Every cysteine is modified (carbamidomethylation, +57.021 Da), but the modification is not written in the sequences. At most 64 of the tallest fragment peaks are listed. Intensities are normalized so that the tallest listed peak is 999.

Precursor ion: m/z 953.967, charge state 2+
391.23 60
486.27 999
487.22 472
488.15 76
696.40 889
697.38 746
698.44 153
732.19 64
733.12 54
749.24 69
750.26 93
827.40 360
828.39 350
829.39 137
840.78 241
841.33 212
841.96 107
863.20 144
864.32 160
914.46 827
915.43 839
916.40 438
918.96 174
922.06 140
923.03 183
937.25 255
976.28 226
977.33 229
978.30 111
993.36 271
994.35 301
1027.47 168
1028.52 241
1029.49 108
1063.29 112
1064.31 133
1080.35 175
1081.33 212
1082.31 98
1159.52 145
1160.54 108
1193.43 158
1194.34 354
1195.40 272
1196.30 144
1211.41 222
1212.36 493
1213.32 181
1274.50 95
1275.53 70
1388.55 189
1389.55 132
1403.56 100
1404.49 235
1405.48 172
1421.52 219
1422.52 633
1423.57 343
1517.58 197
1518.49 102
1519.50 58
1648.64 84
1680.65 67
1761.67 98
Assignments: 391.23 b3; 486.27 y4; 696.40 y6; 732.19 b6-NH3; 749.24 b6; 827.40 y7; 863.20 b7-NH3; 914.46 y8; 976.28 b8-NH3; 993.36 b8; 1027.47 y9; 1063.29 b9-NH3; 1080.35 b9; 1193.43 b10-H2O; 1211.41 b10; 1403.56 b12-H2O; 1404.49 b12-NH3; 1405.48 b12-NH3 isotope; 1421.52 b12
Interpretation: NLYENDMISMPIPEIK 0.99
PTMs: none | Molecular formula: C84H135N19O27S2 | Calculated mass: 1905.9216 Da | Protein's organism: Saccharomyces cerevisiae

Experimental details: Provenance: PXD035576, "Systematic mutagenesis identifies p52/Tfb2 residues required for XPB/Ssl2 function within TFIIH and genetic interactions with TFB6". The sample was obtained from Saccharomyces cerevisiae. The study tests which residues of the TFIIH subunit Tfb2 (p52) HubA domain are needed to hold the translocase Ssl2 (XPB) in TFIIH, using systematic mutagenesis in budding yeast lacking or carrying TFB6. Recorded for this sample: material: Rad3-protein A immunoprecipitate (TFIIH) from whole-cell extract; medium: CSM minus leucine; extract: IgG pull-down, TEV elution, trypsin digest. Digest: trypsin. Data acquired on Orbitrap Eclipse. Low-resolution MS/MS; allow 0.5 m/z on fragment masses.